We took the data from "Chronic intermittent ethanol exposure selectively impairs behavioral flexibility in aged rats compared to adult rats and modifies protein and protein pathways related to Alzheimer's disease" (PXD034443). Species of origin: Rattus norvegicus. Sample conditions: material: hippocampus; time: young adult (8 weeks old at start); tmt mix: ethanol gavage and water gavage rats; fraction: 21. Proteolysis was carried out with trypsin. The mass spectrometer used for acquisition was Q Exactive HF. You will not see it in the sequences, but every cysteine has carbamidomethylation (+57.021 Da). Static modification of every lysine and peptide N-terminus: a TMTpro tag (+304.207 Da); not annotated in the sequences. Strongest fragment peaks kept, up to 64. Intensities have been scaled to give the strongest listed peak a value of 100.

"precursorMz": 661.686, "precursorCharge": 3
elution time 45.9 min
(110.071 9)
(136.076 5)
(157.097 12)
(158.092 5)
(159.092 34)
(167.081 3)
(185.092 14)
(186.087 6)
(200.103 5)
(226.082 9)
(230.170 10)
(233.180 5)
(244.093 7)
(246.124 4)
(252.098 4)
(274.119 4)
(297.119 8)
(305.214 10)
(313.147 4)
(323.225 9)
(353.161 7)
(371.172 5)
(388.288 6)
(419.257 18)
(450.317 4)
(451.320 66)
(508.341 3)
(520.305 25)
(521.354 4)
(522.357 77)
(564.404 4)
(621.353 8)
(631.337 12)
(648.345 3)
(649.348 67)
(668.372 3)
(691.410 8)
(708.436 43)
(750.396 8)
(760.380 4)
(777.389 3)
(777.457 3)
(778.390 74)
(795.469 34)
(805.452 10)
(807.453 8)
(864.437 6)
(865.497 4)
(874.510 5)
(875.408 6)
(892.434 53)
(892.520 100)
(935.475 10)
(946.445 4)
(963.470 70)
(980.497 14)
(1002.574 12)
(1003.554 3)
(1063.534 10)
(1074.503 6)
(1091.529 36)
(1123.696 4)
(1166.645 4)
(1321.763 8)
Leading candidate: NTEENAQPSWAK
Assignment confidence: 99%
Also possible: none in contention
Mods: only the fixed ones
Chemical formula: C74[13C]14H137N19[15N]4O28
Bonds covered: 11 of 11
Protein: Membrane-bound glycerophospholipid O-acyltransferase 2 (Mboat2, Q3T1J2)
Position in protein: 472-483
Organism: Rattus norvegicus
Observed mass: 1982.036 Da
Ions assigned:
(110.071 9) = ?
(136.076 5) = ?
(157.097 12) = PS-CO internal
(158.092 5) = NA-CO internal
(159.092 34) = immonium W
(167.081 3) = PS-H2O internal
(185.092 14) = PS internal
(186.087 6) = NA internal
(200.103 5) = AQ internal
(226.082 9) = EN-H2O internal
(230.170 10) = ?
(233.180 5) = ?
(244.093 7) = EN internal
(246.124 4) = SW-CO internal
(252.098 4) = ?
(274.119 4) = SW internal
(297.119 8) = ?
(305.214 10) = whole tag
(313.147 4) = ?
(323.225 9) = ?
(353.161 7) = PSW-H2O internal
(371.172 5) = PSW internal
(388.288 6) = ?
(419.257 18) = b1
(450.317 4) = ?
(451.320 66) = y1
(508.341 3) = ?
(520.305 25) = b2
(521.354 4) = ?
(522.357 77) = y2
(564.404 4) = ?
(621.353 8) = a3
(631.337 12) = b3-H2O
(648.345 3) = ?
(649.348 67) = b3
(668.372 3) = ?
(691.410 8) = y3-NH3
(708.436 43) = y3
(750.396 8) = a4
(760.380 4) = b4-H2O
(777.389 3) = ?
(777.457 3) = y4-H2O
(778.390 74) = b4
(795.469 34) = y4
(805.452 10) = ?
(807.453 8) = ?
(864.437 6) = a5
(865.497 4) = ?
(874.510 5) = y5-H2O
(875.408 6) = b5-NH3
(892.434 53) = b5
(892.520 100) = y5
(935.475 10) = a6
(946.445 4) = b6-NH3
(963.470 70) = b6
(980.497 14) = ?
(1002.574 12) = y6-H2O
(1003.554 3) = y6-NH3
(1063.534 10) = a7
(1074.503 6) = b7-NH3
(1091.529 36) = b7
(1123.696 4) = ?
(1166.645 4) = ?
(1321.763 8) = ?